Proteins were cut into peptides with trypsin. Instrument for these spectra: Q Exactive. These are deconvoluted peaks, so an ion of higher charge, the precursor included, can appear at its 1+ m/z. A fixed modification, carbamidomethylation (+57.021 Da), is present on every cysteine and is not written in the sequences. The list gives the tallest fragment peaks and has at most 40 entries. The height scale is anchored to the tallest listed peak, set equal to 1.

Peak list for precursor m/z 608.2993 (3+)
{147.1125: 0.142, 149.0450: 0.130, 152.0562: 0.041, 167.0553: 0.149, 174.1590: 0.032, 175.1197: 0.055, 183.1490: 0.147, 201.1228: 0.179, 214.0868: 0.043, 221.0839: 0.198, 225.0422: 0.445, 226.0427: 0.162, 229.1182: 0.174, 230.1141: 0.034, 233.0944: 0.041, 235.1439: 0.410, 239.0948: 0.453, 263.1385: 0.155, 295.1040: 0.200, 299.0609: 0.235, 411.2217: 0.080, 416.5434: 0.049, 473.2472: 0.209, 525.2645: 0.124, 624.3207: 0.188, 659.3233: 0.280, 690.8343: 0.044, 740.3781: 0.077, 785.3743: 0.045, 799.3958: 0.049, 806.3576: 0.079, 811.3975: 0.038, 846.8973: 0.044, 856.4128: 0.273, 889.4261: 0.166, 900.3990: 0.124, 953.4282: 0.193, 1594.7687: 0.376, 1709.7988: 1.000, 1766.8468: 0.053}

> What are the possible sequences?
- IDDVERAVDDAVNTYK, probability 0.99

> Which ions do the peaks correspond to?
- 147.1125: y_1
- 411.2217: y_3
- 525.2645: y_4
- 263.1385: y_4++
- 690.8343: y_12++
- 740.3781: y_13++
- 1594.7687: y_14
- 1709.7988: y_15
- 229.1182: b_2
- 799.3958: b_7
- 846.8973: y_15-NH3++
- 201.1228: a_2

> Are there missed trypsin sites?
The missed-cleavage count is 1, with no cut after R6.